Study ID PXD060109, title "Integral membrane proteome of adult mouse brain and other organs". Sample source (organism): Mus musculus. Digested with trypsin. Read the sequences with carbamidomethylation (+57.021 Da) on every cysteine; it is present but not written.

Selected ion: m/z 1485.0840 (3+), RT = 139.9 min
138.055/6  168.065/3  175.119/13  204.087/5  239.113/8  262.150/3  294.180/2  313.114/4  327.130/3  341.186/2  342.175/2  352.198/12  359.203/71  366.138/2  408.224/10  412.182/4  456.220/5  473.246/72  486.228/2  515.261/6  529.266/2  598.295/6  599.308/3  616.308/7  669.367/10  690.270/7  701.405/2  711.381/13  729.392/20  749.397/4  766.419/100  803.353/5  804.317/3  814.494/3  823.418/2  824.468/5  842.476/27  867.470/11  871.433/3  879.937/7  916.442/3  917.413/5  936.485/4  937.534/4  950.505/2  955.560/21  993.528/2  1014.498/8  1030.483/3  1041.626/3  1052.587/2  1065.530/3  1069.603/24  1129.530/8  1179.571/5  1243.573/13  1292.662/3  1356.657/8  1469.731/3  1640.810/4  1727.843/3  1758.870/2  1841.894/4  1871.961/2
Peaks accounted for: 175.119 = y1 +R, 262.150 = y2 +S, 359.203 = y3 +P, 473.246 = y4 +N, 669.367 = y6 +PV, 766.419 = y7 +P, 867.470 = y8 +T, 1014.498 = y9 +M[+15.9949], 1129.530 = y10 +D, 1243.573 = y11 +N, 1356.657 = y12 +L, 1469.731 = y13 +L, 1640.810 = y15 +GN, 1727.843 = y16 +S, 1841.894 = y17 +N, 239.113 = b2 +TH, 352.198 = b3 +L, 515.261 = b4 +Y, 616.308 = b5 +T, 729.392 = b6 +L, 842.476 = b7 +I, 955.560 = b8 +L, 1069.603 = b9 +N, 1758.870 = b15, 879.937 = b15++, 1871.961 = b16 +I, 936.485 = b16++, 342.175 = y3-NH3, 456.220 = y4-NH3, 749.397 = y7-NH3, 950.505 = y9-CH4SO, 1065.530 = y10-CH4SO, 1179.571 = y11-CH4SO, 1292.662 = y12-CH4SO, 598.295 = b5-H2O, 711.381 = b6-H2O, 824.468 = b7-H2O, 294.180 = internal-PPV, 327.130 = internal-NPD, 408.224 = internal-PPVN, 690.270 = internal-PDNSFE
ID: THLYTLILNPDNSFEILVDQSVVNSGNLLNDM[+15.9949]TPPVNPSR [99%]
Precursor error: +0.7 ppm
Matched intensity: 88%
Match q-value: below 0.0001
Organism: Mus musculus
Observed mass: 4452.230 Da
Order not shown by the fragments: T1-H2, P10-E15, L17-V23, G26-N27, P35-V36